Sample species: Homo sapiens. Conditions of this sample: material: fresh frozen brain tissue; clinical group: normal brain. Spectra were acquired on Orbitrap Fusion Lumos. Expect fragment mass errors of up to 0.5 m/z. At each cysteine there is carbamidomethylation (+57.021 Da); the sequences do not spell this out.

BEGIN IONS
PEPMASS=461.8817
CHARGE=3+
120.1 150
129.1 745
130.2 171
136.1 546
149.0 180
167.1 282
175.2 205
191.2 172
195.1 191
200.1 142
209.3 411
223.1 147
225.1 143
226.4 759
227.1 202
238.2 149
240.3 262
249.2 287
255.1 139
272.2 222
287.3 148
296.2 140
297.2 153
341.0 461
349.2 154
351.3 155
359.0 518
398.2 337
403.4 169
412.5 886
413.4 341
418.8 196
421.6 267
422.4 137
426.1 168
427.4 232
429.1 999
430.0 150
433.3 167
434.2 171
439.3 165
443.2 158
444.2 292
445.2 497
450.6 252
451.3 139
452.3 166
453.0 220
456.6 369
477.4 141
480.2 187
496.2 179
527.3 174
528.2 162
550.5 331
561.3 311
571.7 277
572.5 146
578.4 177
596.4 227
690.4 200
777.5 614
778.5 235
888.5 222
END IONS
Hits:
* KPPATTYEGS[+79.9663]PR [98%]
Mods: phosphorylation on S10; Calculated monoisotopic mass: 1382.6231 Da; Mass error: +0.1 ppm; Intensity explained: 30%; Bond coverage: 5 of 11; Protein's organism: Homo sapiens; Residues whose order the peaks leave open: K1-P2, P3-E8
Explained peaks: 136.1 [immonium Y], 175.2 [y(1)], 226.4 [b(2)], 255.1 [y(2)-NH3], 272.2 [y(2)], 341.0 [y(3)-H3PO4], 398.2 [y(4)-H3PO4], 429.1 [prec-H3PO4^3+], 439.3 [y(3)], 445.2 [y(7)^2+ or b(8)^2+], 477.4 [b(5)-H2O], 496.2 [y(4)], 527.3 [y(5)-H3PO4], 596.4 [b(6) or b(11)-H2O^2+], 888.5 [b(8)]